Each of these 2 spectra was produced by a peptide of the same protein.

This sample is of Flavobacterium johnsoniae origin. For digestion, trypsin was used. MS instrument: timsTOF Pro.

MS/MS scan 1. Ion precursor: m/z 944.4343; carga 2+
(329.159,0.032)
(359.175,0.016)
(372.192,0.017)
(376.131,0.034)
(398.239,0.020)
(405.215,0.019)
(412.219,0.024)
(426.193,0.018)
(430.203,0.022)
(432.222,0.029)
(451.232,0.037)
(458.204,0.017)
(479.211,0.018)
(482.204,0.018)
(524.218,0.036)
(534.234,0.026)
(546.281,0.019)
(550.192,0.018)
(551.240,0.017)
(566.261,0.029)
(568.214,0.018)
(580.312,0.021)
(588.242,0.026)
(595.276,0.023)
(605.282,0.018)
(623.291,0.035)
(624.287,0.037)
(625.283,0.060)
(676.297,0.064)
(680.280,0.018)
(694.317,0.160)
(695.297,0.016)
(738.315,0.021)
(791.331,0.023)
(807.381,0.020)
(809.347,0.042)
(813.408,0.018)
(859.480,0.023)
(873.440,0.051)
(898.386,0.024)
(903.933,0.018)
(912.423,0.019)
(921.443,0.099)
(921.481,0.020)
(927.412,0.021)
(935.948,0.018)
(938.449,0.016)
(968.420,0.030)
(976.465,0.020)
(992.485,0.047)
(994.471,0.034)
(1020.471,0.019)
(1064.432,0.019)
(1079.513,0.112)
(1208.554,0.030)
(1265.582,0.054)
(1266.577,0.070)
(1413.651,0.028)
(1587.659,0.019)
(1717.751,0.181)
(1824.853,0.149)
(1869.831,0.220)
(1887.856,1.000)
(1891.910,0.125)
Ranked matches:
1. AVASM[Oxidation]FGESANLQDFER | 0.99
Peaks accounted for: 451.23 y3+, 566.26 y4+, 694.32 y5+, 921.44 y7+, 992.49 y8+, 1079.51 y9+, 1208.55 y10+, 1265.58 y11+, 1717.75 y15+, 623.29 b6+, 809.35 b8+, 676.30 y5-H2O+, 624.29 y11-H2O++, 412.22 b5-CH4SO+, 458.20 b5-H2O+, 605.28 b6-H2O+, 791.33 b8-H2O+, 1064.43 b11-NH3+, 1887.86 p+, 1266.58 y11+ isotope

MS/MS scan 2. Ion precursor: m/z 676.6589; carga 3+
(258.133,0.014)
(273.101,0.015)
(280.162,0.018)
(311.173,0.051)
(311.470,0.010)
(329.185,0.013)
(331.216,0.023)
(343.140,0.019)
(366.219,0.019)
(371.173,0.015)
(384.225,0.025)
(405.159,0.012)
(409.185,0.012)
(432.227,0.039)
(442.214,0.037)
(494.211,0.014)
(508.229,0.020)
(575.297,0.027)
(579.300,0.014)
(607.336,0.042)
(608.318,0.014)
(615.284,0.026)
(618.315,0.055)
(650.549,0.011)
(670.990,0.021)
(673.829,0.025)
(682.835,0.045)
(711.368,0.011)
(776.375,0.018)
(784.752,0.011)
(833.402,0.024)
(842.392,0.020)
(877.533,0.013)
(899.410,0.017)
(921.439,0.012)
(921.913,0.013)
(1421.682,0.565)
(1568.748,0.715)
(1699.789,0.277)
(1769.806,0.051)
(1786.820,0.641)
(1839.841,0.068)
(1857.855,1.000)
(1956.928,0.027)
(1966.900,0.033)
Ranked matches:
1. AVASMFGESANLQDFERR | 0.99
Peaks accounted for: 331.22 y2+, 607.34 y4+, 618.32 y10++, 682.84 y11++, 1421.68 y12+, 1568.75 y13+, 1699.79 y14+, 1786.82 y15+, 1857.86 y16+, 1956.93 y17+, 329.19 b4+, 833.40 y6-NH3+, 673.83 y11-H2O++, 776.38 y13-NH3++, 1769.81 y15-NH3+, 1839.84 y16-H2O+, 311.17 b4-H2O+, 442.21 b5-H2O+, 670.99 p-NH3+++

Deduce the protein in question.
DUF3300 domain-containing protein (SAMN05444388_102334, A0A1M5J0N9).

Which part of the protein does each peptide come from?
AVASMFGESANLQDFER (41-57), AVASMFGESANLQDFERR (41-58).

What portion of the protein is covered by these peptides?
18/425 residues (4%).